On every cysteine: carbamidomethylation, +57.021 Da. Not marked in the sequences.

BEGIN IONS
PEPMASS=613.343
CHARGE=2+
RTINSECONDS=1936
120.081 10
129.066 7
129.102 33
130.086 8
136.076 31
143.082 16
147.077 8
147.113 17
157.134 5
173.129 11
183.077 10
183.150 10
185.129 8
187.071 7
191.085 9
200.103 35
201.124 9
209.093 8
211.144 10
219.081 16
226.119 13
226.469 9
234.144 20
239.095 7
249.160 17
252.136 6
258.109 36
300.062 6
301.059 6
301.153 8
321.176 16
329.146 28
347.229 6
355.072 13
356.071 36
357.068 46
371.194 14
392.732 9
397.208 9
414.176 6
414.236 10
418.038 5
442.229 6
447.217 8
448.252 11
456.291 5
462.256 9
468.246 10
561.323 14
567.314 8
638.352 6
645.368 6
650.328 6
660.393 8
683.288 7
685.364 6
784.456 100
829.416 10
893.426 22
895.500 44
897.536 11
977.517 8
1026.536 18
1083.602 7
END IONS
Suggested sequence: AADALPIEQVAK
Est. probability: 0.90
Modified residues: none
Chemical formula: C54H92N14O18
Calculated monoisotopic mass: 1224.6714 Da
Neutral mass: 1224.671 Da
Order not fixed by the main ion series: P6-A11
Interpreted peaks:
* 784.456 = y7
* 258.109 = b3
* 129.102 = y1-18
* 329.146 = b4
* 147.113 = y1
* 143.082 = b2
* 371.194 = int IEQ
* 897.536 = y8
* 414.236 = a5
* 468.246 = int PIEQ
* 392.732 = y7^2
* 397.208 = int DALP
* 201.124 = y2-17
* 301.153 = a4
* 567.314 = int PIEQV
* 130.086 = y1-17
* 1083.602 = y10
* 442.229 = b5
* 638.352 = int PIEQVA

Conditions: Experimental condition: organism: Mycobacterium smegmatis; material: cell lysate immunoprecipitate; treatment: anti-FLAG pull-down; time: 12 h growth. The digesting enzyme was trypsin. Fragment spectra were generated by HCD and measured on orbitrap.